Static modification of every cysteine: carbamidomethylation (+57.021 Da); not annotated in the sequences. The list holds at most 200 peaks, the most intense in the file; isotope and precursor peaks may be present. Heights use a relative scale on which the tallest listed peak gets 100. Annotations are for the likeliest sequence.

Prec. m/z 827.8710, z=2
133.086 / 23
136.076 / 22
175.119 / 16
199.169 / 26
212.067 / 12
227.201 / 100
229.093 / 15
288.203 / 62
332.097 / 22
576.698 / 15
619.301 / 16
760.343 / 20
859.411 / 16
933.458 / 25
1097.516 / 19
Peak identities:
- Imm-Y, 136.08
- y1, 175.12
- b2-NH3, 212.07
- b2, 229.09
- y2, 288.20
- y5, 619.30
- y8, 933.46
Best candidate: NNDNTYSQVSEDLR (prob. 90%)
Calculated mass: 1653.7231 Da
Mass error: +2.7 ppm
Bonds covered: 5 of 13
Protein's organism: Canis lupus
Neutral mass: 1653.727 Da
Peptide ends: one end was not made by the enzyme
Residues whose order the peaks leave open: D3-Y6, S7-V9, S10-D12

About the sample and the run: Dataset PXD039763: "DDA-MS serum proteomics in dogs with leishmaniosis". The sample material stems from Canis lupus familiaris. Enzymatic digestion was performed using trypsin. The instrument used was Q Exactive.